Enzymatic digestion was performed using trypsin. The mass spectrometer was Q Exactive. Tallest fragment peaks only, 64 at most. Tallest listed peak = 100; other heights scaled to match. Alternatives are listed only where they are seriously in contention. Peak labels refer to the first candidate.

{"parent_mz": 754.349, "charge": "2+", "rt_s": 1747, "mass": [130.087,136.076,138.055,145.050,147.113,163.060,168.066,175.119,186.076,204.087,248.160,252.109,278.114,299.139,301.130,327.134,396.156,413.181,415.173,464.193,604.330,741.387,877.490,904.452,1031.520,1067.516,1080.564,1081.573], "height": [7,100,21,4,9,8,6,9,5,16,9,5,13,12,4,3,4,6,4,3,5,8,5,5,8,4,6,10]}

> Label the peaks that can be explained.
147.113 [y1 +K], 248.160 [y2 +T], 604.330 [y5 +NLE], 741.387 [y6 +H], 904.452 [y7 +Y], 1067.516 [y8 +Y], 278.114 [b3 +GGY], 130.087 [y1-NH3], 252.109 [int HN], 299.139 [int YY-CO], 301.130 [int YH], 327.134 [int YY], 415.173 [int YHN], 464.193 [int YYH], 136.076 [imm. Y]

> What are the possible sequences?
- GGYYYYHNLETK: almost certain, 99%